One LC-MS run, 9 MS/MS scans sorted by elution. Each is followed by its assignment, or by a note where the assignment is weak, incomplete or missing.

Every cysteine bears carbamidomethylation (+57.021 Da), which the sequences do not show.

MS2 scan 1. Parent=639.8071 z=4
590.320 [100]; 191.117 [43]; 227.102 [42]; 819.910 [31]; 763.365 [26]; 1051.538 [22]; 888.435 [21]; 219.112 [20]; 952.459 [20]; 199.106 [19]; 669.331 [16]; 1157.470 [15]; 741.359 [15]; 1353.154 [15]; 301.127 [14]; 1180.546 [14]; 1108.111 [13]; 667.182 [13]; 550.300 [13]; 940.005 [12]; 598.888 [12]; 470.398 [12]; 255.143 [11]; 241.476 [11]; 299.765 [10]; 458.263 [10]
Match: FADALCTHLACDPQRPMAQVPR at M+2
Probability: 60%
Competing matches: none of these, probability 40%
Interpreted peaks: y10²⁺ at 590.320, y13²⁺ at 763.365, y14²⁺ at 819.910, y15²⁺ at 888.435, b2 at 219.112, y2-NH3 at 255.143, a2 at 191.117

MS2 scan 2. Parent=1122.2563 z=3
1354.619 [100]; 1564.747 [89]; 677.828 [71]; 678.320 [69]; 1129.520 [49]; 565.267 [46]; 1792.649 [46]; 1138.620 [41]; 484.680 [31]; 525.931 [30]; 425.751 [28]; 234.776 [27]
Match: LDIQSQPGLGTHIVVQIPLPGAPHESSTSAASR at M+1
Probability: 60%
Competing matches: none of these, probability 40%
Interpreted peaks: y11 at 1129.520, y11²⁺ at 565.267, y14 at 1354.619, y14²⁺ at 677.828, y16 at 1564.747

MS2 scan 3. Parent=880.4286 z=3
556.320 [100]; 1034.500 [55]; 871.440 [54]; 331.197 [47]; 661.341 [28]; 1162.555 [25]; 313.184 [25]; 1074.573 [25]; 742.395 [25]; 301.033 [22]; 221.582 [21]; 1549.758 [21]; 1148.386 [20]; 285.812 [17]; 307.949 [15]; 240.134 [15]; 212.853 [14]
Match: IKEVSPEAM[Oxidation]TVFQ[Deamidated]QYEWPGNIR
Probability: 40%
Competing matches: IKEVSPEAM[Oxidation]TVFQQYEWPGNIR at M+1, probability 20%; none of these, probability 40%
Deamidation and a 13C precursor both add about 1 Da.
Interpreted peaks (best match): y5 at 556.320, y6 at 742.395, y7 at 871.440, y8 at 1034.500, y9 at 1162.555

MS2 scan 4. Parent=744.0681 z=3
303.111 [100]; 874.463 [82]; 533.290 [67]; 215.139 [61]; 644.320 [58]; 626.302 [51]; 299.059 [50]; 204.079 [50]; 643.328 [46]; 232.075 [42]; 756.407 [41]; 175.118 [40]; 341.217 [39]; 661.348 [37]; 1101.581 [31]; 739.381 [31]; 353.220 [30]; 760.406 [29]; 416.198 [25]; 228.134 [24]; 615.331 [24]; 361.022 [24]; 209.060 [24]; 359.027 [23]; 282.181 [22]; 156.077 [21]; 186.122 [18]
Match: CAALLNLLGTTGGINVQGETVK at M+1
Probability: 90%
Competing matches: none close
Interpreted peaks: y5 at 533.290, y6 at 661.348, y7 at 760.406, y8 at 874.463, y11 at 1101.581, b2 at 232.075, b3 at 303.111, b4 at 416.198, b6 at 643.328, b7 at 756.407, y6-NH3 at 644.320, b6-NH3 at 626.302, b7-NH3 at 739.381, a2 at 204.079, a6 at 615.331, internal LN at 228.134, internal LLN at 341.217

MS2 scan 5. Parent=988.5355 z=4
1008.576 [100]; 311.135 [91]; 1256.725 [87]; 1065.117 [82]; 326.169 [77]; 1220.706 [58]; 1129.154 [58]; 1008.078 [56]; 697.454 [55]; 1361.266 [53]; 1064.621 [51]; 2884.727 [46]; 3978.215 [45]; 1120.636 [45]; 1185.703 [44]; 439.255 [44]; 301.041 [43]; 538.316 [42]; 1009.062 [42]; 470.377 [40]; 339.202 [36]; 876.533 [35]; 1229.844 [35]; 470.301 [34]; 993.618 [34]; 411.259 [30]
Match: EAQPDLIVSDCPLAALQIDQASQAIRPTLHPIQIVK at M+2
Probability: 55%
Competing matches: none of these, probability 45%
Interpreted peaks: y6 at 697.454, y18²⁺ at 1008.078, y19²⁺ at 1064.621, y22²⁺ at 1220.706, y25²⁺ at 1361.266, y4-NH3 at 470.301, b3-H2O at 311.135, internal PDL at 326.169, internal PIQ at 339.202, internal PDLI at 439.255, y18²⁺ isotope at 1008.576, y19²⁺ isotope at 1065.117

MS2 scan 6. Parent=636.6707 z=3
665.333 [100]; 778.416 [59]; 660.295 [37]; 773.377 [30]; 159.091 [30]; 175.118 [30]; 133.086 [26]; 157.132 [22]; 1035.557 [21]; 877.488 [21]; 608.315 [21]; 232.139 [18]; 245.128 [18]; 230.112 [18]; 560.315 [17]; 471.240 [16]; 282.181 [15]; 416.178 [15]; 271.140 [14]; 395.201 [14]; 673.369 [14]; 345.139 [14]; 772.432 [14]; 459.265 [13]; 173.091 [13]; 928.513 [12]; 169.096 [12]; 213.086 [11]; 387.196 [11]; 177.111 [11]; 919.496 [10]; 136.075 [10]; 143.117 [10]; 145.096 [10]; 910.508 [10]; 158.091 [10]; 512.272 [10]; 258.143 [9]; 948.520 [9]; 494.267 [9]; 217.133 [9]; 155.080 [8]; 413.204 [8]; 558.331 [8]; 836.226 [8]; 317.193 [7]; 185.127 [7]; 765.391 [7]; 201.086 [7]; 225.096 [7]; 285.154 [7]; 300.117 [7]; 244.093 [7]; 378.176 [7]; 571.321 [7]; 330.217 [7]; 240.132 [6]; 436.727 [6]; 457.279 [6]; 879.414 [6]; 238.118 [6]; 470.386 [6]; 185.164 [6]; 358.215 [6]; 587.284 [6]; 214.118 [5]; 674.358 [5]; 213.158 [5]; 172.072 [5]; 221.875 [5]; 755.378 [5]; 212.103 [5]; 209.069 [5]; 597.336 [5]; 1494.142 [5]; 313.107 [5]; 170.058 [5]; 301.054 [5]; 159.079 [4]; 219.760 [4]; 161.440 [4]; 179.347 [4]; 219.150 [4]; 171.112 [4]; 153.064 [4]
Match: TQDAPFIVSAVLGNVYGR at M+1
Probability: 99%
Competing matches: none close
Interpreted peaks: y1 at 175.118, y2 at 232.139, y3 at 395.201, y4 at 494.267, y5 at 608.315, y6 at 665.333, y7 at 778.416, y8 at 877.488, y9 at 948.520, y10 at 1035.557, b2 at 230.112, b3 at 345.139, b4 at 416.178, b6 at 660.295, b7 at 773.377, y1-NH3 at 158.091, y3-NH3 at 378.176, b2-H2O at 212.103, b2-NH3 at 213.086, b7-H2O at 755.378, internal AV-CO at 143.117, internal AP at 169.096, internal AV at 171.112, internal GN at 172.072, internal IV-CO at 185.164, internal IV at 213.158, internal NV at 214.118, internal PF-CO at 217.133, internal VSA-H2O at 240.132, internal QD at 244.093, internal PF at 245.128, internal VSA at 258.143, internal GNV at 271.140, internal LGN at 285.154, internal PFIV at 457.279, Imm-Y at 136.075

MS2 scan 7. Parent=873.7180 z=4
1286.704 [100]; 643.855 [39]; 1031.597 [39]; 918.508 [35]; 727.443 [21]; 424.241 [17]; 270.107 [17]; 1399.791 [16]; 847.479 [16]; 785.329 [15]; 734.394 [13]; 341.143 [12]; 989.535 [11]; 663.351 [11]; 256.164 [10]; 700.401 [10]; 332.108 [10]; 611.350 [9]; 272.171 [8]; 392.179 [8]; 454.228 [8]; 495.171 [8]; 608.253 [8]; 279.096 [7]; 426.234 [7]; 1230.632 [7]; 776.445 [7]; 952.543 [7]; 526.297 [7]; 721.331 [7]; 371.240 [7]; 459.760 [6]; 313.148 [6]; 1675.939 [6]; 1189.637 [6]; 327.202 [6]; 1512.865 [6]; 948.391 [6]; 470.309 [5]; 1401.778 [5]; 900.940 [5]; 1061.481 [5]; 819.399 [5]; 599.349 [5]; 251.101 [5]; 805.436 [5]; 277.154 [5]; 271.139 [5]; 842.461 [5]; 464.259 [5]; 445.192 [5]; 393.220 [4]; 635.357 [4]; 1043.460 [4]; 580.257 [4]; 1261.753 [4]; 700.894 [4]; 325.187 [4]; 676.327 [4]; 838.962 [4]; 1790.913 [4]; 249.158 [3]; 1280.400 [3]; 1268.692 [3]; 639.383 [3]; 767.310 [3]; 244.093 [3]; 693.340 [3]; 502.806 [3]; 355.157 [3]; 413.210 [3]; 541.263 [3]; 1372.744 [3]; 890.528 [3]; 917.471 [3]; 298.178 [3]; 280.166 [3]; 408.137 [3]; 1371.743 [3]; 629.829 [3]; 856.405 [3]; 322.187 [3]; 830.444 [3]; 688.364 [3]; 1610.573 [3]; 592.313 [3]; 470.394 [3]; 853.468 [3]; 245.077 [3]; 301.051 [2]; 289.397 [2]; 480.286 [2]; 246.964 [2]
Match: LAAAQAIAHAIPDGALSEDYIIPSLFDKEVVPR at M+1
Probability: 99%
Competing matches: none close
Interpreted peaks: y2 at 272.171, y3 at 371.240, y4 at 470.309, y5 at 599.349, y6 at 727.443, y7 at 842.461, y8 at 989.535, y11 at 1286.704, y11²⁺ at 643.855, y12 at 1399.791, y12²⁺ at 700.401, y13 at 1512.865, y14 at 1675.939, y22²⁺ at 1230.632, b3 at 256.164, b4 at 327.202, b6 at 526.297, b7 at 639.383, b9 at 847.479, b9²⁺ at 424.241, b10 at 918.508, b10²⁺ at 459.760, b11 at 1031.597, b15 at 1371.743, y11-H2O at 1268.692, b9-NH3 at 830.444, b16-NH3²⁺ at 734.394, internal DGA at 244.093, internal ED at 245.077, internal YI-CO at 249.158, internal DY-CO at 251.101, internal PDG at 270.107, internal AAQ at 271.139, internal YI at 277.154, internal DY at 279.096, internal IAH at 322.187, internal SED at 332.108, internal PDGA at 341.143, internal DYI at 392.179, internal AIAH at 393.220, internal EDY at 408.137, internal LSED at 445.192, internal PDGAL at 454.228, internal SEDY at 495.171, internal PDGALS at 541.263, internal PSLFDK at 688.364, b15 isotope at 1372.744

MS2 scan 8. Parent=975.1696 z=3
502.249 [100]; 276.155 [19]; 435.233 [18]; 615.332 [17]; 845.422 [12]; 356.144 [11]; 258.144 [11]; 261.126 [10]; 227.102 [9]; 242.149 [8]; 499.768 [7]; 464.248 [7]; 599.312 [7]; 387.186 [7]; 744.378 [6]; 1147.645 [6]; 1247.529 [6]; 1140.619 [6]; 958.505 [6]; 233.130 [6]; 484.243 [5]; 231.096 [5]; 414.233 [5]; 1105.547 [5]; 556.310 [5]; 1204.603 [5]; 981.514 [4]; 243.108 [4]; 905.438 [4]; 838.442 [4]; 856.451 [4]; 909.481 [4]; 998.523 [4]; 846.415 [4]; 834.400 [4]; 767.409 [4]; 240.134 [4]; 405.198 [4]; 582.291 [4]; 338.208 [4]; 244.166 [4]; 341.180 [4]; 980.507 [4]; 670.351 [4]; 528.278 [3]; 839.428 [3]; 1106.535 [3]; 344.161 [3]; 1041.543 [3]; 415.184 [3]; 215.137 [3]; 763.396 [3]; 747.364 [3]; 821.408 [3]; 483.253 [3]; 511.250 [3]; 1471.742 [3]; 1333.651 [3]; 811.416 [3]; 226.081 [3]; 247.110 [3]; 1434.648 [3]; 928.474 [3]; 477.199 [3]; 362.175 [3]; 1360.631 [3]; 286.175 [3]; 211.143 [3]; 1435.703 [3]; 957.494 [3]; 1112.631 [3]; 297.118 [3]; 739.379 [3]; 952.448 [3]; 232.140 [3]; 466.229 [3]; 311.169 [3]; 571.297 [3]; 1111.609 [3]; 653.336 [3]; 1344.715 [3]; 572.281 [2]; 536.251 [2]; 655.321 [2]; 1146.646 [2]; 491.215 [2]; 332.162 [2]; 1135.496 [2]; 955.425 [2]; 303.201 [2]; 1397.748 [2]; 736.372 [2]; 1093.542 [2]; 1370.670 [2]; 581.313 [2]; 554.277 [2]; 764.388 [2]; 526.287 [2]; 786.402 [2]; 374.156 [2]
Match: WFTTHLEGLREKVQAAQEALYLYR at M+1
Probability: 15%
Competing matches: VGPDQLAQYLYPIFDTKVESGSTPLGK, probability 10%; WFTTHLEGLREKVQ[Deamidated]AAQEALYLYR, probability 5%; none of these, probability 70%
Interpreted peaks (best match): y7²⁺ at 464.248, y8²⁺ at 528.278, y10²⁺ at 599.312, b4 at 536.251, b6 at 786.402, b11 at 1370.670, b17²⁺ at 998.523, y7-H2O at 909.481

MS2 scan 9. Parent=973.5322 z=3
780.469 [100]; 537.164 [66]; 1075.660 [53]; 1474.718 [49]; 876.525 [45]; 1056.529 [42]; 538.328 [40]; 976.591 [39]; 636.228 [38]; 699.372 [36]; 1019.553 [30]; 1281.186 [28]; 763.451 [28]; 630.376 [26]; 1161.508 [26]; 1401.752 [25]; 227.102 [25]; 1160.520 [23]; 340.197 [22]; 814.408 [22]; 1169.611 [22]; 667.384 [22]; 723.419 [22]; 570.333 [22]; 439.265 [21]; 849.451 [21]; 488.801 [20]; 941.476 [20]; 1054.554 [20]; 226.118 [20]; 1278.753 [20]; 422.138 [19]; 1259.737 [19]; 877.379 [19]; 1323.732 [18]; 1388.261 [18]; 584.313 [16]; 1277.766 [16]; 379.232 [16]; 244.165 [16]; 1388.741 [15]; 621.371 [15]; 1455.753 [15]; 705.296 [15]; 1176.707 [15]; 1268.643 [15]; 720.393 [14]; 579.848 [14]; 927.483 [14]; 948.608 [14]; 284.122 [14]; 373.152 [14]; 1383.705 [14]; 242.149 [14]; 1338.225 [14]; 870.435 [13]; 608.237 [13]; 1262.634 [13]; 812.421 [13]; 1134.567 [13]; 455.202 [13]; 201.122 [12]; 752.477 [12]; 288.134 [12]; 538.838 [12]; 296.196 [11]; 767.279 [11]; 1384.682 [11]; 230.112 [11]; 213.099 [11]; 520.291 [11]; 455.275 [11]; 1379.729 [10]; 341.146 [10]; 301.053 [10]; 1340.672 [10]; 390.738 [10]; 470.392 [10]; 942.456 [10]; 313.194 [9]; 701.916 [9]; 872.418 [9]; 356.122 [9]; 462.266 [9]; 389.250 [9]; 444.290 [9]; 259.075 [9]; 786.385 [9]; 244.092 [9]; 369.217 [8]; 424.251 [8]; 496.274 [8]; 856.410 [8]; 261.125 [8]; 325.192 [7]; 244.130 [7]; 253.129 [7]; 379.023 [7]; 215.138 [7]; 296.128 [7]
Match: RGVPVSALPVVTTWADVIELDEGRLQP at M+1
Probability: 99%
Competing matches: none close
Interpreted peaks: y2 at 244.130, y5 at 570.333, y6 at 699.372, y7 at 814.408, y8 at 927.483, y9 at 1056.529, y10 at 1169.611, y12 at 1383.705, b3 at 313.194, b7 at 667.384, b8 at 780.469, b8²⁺ at 390.738, b9²⁺ at 439.265, b10 at 976.591, b10²⁺ at 488.801, b11 at 1075.660, b11²⁺ at 538.328, b12 at 1176.707, b13 at 1277.766, b24²⁺ at 1281.186, b26²⁺ at 1401.752, y2-H2O at 226.118, y2-NH3 at 227.102, b7-H2O²⁺ at 325.192, b8-NH3 at 763.451, b12-H2O²⁺ at 579.848, b13-H2O at 1259.737, b13-H2O²⁺ at 630.376, b14-H2O²⁺ at 723.419, a8 at 752.477, internal VPV at 296.196, internal WAD at 373.152

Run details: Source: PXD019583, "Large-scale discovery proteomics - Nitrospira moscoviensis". Taxon: Nitrospira moscoviensis. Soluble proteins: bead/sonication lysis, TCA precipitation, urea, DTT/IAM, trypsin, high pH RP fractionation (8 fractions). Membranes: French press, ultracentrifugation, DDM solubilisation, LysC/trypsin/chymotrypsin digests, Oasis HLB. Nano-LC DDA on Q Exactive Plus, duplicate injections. Sample conditions: run type: fraction series; strain: M-1; genome: NZ_CP011801.1; material: cells; medium: NOB mineral salts medium with nitrite; setting: membrane bioreactor, steady state; extract: soluble protein fraction, high pH reversed-phase fractionated; fraction: high pH fraction 7. Protein digestion was performed with trypsin.